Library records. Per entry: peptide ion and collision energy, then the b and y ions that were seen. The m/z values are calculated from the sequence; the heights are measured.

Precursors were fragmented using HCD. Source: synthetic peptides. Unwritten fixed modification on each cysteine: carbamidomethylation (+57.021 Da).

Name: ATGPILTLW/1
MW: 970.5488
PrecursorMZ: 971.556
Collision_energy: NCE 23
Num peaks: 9
318.181 3 y2
419.229 2 y3
440.250 14 b5
532.313 17 y4
553.334 61 b6
654.382 45 b7
742.450 11 y6
767.466 100 b8
799.471 24 y7

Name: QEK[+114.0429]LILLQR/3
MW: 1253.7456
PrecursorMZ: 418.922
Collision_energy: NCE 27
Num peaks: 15
175.119 13 y1
208.634 3 y3^2
258.108 3 b2
265.176 5 y4^2
303.178 26 y2
363.711 3 b5^2
416.262 74 y3
499.329 2 y7^2
500.246 3 b3
529.346 100 y4
613.330 7 b4
642.430 15 y5
726.414 7 b5
755.514 2 y6
839.499 2 b6

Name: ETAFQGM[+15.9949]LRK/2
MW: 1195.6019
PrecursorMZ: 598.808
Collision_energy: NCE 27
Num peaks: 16
147.113 16 y1
231.098 20 b2
302.135 36 b3
303.214 12 y2
374.710 12 y6^2
416.298 8 y3
448.245 56 y7^2
449.203 11 b4
483.763 83 y8^2
534.287 42 y9^2
563.333 8 y4
577.262 8 b5
620.355 100 y5
748.413 89 y6
895.482 69 y7
966.519 55 y8

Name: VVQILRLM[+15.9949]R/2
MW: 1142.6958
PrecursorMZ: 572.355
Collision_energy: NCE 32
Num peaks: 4
175.119 100 y1
199.144 75 b2
327.203 75 b3
969.591 25 b8